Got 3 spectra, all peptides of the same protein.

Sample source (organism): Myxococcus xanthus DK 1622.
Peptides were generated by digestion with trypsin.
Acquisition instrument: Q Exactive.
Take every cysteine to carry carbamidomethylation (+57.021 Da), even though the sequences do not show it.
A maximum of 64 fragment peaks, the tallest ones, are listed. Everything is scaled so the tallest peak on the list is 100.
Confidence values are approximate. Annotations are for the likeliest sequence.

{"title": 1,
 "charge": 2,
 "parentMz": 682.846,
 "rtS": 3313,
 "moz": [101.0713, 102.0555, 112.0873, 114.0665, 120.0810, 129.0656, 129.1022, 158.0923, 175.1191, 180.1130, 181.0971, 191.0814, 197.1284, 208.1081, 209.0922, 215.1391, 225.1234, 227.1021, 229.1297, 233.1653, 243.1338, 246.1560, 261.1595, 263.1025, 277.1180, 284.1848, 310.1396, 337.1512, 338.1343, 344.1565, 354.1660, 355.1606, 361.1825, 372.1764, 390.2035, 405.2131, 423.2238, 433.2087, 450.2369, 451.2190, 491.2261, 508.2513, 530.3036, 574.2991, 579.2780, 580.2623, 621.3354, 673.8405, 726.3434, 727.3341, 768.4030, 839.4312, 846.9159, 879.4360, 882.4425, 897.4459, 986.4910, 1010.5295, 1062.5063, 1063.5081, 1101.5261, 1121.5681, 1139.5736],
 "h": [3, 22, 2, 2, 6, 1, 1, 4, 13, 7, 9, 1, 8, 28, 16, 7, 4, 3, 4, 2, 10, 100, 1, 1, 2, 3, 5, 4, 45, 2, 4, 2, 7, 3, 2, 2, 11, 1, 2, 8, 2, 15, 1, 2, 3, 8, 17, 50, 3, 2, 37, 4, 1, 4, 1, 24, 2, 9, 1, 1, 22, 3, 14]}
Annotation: y1 = 175.12 | y2 = 246.16 | y3 = 361.18 | y4 = 508.25 | y5 = 621.34 | y6 = 768.40 | y7 = 897.45 | y8 = 1010.53 | y9 = 1139.57 | b3 = 355.16 | y1-NH3 = 158.09 | y2-NH3 = 229.13 | y3-NH3 = 344.16 | y4-NH3 = 491.23 | y7-H2O = 879.44 | y9-H2O = 1121.57 | b2-H2O = 208.11 | b2-NH3 = 209.09 | b3-H2O = 337.15 | b3-NH3 = 338.13 | b4-H2O = 450.24 | b4-NH3 = 451.22 | b5-H2O = 579.28 | b5-NH3 = 580.26 | b6-H2O = 726.34 | b6-NH3 = 727.33 | b7-H2O = 839.43 | b8-H2O = 986.49 | b9-H2O = 1101.53 | a1 = 101.07 | prec-H2O 2+ = 673.84 | int EL-CO = 215.14 | int EL-H2O = 225.12 | int PE = 227.10 | int FI-CO = 233.17 | int EL = 243.13 | int FI = 261.16 | int FD = 263.10 | int EF = 277.12 | int ELE-H2O = 354.17 | int ELE = 372.18 | int LEF = 390.20 | imm(E) = 102.06 | imm(R-NH3) = 112.09 | imm(F) = 120.08
Top candidate: QPELEFIFDAR
Probability: 99%

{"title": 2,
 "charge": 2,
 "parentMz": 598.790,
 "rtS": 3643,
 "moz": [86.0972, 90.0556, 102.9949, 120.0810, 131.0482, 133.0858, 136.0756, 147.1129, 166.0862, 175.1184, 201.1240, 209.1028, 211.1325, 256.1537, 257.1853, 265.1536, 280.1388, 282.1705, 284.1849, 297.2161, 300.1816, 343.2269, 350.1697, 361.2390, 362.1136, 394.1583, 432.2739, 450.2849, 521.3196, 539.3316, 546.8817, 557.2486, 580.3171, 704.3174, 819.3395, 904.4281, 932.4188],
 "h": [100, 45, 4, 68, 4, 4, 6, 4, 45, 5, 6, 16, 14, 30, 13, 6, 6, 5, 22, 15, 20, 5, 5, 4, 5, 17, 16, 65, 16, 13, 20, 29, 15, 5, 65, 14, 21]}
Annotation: y1 = 166.09 | y2 = 265.15 | b2 = 209.10 | b3 = 280.14 | b5 = 557.25 | b6 = 704.32 | b7 = 819.34 | b8 = 932.42 | a8 = 904.43 | imm(L/I) = 86.10 | imm(F) = 120.08 | imm(Y) = 136.08
Top candidate: AHANYFDLVF
Probability: 99%

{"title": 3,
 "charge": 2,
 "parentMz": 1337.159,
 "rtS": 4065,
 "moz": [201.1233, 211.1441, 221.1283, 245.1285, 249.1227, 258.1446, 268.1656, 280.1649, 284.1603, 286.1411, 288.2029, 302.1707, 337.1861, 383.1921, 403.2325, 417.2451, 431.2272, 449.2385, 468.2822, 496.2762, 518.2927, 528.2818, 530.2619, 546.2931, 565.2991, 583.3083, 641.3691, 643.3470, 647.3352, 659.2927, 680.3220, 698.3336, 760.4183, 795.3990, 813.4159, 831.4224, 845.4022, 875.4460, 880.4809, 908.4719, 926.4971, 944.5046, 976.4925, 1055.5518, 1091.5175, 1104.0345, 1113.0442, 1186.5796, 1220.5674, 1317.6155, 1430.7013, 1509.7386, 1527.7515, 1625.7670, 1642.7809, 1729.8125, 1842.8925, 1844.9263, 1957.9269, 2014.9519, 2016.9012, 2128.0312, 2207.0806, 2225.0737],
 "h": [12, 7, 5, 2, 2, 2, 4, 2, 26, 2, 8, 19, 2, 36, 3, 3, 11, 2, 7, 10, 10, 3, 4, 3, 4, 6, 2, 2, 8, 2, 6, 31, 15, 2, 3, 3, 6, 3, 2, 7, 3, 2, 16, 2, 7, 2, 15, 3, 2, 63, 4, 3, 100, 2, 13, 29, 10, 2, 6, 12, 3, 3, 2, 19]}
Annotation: y2 = 288.20 | y3 = 417.25 | y4 = 518.29 | y5 = 647.34 | y6 = 760.42 | y7 = 875.45 | y8 = 976.49 | y9 = 1091.52 | y10 = 1220.57 | y11 = 1317.62 | y12 = 1430.70 | y13 = 1527.75 | y14 = 1642.78 | y15 = 1729.81 | y16 = 1842.89 | y17 = 1957.93 | y18 = 2014.95 | y19 = 2128.03 | y20 = 2225.07 | y20 2+ = 1113.04 | y21 2+ = 1186.58 | b2 = 201.12 | b3 = 302.17 | b4 = 449.24 | b5 = 546.29 | b8 = 831.42 | b9 = 944.50 | y13-H2O = 1509.74 | y20-H2O = 2207.08 | y20-H2O 2+ = 1104.03 | b3-H2O = 284.16 | b4-H2O = 431.23 | b5-H2O = 528.28 | b6-H2O = 641.37 | b8-H2O = 813.42 | b9-H2O = 926.50 | int PL = 211.14 | int TF-CO = 221.13 | int FP = 245.13 | int TF = 249.12 | int PLG = 268.17 | int LGD = 286.14 | int PLGD = 383.19 | int PLGDI = 496.28 | int PLGDIS = 583.31
Top candidate: SITFPLGDISDPLPEDTDIETELR
Probability: 99%

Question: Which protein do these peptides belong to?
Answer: Lipoprotein (MXAN_6367, Q1CYN2).

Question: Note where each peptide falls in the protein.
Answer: SITFPLGDISDPLPEDTDIETELR (56-79), QPELEFIFDAR (142-152), AHANYFDLVF (172-181).

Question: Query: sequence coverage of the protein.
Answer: 25% (45 of 181 residues).